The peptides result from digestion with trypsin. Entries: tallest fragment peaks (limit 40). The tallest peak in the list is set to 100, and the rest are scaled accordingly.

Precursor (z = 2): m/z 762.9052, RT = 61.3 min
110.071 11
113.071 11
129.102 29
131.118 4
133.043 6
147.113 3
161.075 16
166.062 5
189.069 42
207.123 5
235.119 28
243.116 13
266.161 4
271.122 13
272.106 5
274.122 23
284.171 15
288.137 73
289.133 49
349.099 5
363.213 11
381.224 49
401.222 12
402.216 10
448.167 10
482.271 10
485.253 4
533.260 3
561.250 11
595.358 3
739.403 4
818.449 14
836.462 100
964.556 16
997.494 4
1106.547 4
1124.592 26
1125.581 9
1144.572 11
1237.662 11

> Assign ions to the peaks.
- H immonium, 110.071
- y1-H2O, 129.102
- C(cam) immonium, 133.043
- y1, 147.113
- a2, 161.075
- b2, 189.069
- PH-CO internal, 207.123
- PH internal, 235.119
- y2-H2O, 266.161
- LC(cam) internal, 274.122
- y2, 284.171
- b3, 288.137
- C(cam)K internal, 289.133
- y3-H2O, 363.213
- y3, 381.224
- b4, 401.222
- LC(cam)K internal, 402.216
- y4, 482.271
- a5, 533.260
- b5, 561.250
- y5, 595.358
- y7, 739.403
- y8-H2O, 818.449
- y8, 836.462
- y9, 964.556
- y10, 1124.592
- b11, 1144.572
- y11, 1237.662

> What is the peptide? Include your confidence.
#1 GMVLC(cam)KPGSITPHK [near certain]